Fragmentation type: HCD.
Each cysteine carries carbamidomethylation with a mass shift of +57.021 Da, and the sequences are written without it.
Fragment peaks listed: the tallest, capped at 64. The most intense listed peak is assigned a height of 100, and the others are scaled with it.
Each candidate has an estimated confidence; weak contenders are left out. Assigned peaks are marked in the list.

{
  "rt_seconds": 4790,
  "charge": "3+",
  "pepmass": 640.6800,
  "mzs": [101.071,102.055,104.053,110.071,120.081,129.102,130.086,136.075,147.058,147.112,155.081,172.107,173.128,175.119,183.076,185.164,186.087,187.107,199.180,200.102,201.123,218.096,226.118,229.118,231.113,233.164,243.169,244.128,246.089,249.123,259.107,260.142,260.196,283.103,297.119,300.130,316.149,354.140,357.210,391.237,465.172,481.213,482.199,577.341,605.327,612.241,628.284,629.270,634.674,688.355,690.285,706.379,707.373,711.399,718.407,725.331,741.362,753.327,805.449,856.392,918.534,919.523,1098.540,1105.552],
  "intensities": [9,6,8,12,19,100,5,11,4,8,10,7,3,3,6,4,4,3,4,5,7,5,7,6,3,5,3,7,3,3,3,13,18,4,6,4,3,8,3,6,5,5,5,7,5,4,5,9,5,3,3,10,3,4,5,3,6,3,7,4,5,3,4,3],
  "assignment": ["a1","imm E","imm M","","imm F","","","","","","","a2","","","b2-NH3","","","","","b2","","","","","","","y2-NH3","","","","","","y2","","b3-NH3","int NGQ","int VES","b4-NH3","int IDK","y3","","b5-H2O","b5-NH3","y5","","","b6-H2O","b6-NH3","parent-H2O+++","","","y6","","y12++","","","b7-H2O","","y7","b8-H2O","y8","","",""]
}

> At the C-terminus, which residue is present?
L/I, leucine or isoleucine.

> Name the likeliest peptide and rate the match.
{"QANGQFIDKLVESVMKL": 0.99}

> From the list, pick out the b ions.
b2.

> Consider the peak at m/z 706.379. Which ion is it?
That peak, m/z 706.379, is y6: the last 6 residues (ESVMKL), charge 1+.